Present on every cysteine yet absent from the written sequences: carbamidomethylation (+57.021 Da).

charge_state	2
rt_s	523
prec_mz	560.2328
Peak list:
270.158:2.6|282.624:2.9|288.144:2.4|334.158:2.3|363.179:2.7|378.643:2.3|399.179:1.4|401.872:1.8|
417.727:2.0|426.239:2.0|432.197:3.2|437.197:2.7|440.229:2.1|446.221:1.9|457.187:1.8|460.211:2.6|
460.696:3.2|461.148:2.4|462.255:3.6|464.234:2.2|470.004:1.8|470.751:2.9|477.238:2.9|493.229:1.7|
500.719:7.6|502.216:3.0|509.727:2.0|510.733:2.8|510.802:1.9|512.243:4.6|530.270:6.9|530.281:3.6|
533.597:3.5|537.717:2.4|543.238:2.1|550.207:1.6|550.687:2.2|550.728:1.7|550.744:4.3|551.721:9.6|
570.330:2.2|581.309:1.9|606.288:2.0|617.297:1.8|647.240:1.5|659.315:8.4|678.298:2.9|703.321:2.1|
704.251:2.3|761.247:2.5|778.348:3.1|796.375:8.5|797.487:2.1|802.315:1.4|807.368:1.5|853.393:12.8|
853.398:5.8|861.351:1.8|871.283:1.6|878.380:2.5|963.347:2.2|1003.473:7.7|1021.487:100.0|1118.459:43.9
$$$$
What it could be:
  S[+79.9663]VGHENPGSR (prob. 0.99)
Error: +0.4 ppm
Intensity explained: 16%
Bonds covered: 5 of 9
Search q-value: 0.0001
From protein: Myeloid leukemia factor 1 (MLF1, P58340)
Protein positions: 220-229
Precursor neutral mass: 1118.451 Da
Order not shown by the fragments: S1-V2, P7-R10
Matched peaks:
y5 530.27
y6 659.32
y7 796.38
y8 853.39
b4 461.15
b6 704.25
b4-H3PO4 363.18
b7-H3PO4 703.32
p-NH3^2+ 551.72

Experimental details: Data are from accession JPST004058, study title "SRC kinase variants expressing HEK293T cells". The sample derives from Homo sapiens. The sample: strain: HEK293T; material: cell lysate; extract: TiO2 phosphopeptide enrichment. The protease used was trypsin.